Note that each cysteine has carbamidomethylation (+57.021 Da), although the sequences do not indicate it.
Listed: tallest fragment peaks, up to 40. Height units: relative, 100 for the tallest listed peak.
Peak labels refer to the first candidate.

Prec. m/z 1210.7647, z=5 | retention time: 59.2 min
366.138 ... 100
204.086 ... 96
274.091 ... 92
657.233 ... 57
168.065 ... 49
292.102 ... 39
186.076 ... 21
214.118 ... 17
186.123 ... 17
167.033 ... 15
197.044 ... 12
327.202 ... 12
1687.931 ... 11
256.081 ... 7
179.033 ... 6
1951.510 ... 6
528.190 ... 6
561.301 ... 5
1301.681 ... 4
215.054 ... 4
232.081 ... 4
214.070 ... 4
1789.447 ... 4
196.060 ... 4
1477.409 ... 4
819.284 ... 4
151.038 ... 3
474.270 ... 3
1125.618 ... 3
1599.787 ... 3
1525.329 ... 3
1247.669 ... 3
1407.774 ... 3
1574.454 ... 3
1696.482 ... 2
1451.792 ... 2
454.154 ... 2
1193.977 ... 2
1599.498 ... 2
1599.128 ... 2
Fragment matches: no assignments
Ranking: unassigned
Measured neutral mass: 6048.787 Da

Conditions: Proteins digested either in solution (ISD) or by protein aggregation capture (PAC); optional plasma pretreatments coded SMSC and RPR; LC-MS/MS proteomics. The sample: material: plasma. The sample was digested using trypsin. Fragmentation method: HCD.